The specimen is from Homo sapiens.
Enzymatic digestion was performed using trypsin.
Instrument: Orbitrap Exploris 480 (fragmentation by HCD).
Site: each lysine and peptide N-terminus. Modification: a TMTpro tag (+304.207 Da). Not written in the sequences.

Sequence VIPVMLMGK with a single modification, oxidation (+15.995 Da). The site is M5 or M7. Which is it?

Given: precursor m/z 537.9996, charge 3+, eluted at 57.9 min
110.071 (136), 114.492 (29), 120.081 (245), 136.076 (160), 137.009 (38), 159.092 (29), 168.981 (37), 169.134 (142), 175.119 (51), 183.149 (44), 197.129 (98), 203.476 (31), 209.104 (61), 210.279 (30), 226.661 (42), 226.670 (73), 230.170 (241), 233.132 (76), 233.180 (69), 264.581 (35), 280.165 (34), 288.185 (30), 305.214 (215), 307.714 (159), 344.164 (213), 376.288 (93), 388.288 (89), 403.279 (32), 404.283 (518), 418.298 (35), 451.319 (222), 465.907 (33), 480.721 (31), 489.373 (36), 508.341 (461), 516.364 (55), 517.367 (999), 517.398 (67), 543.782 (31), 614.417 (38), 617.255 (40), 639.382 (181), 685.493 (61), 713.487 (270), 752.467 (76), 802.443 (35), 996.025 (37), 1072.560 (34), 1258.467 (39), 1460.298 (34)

The modification is assigned to M5: VIPVM(ox)LMGK. Modification at M5 explains y3 at 639.382 and y4 at 752.467; modification at M7 does not.

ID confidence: 99%
Explained peaks: 451.319 (y1) | 508.341 (y2) | 639.382 (y3) | 752.467 (y4) | 404.283 (b1) | 517.367 (b2) | 614.417 (b3) | 713.487 (b4) | 376.288 (a1) | 489.373 (a2) | 685.493 (a4) | 169.134 (int PV-CO) | 197.129 (int PV) | 344.164 (int PVM(ox)) | 305.214 (whole tag)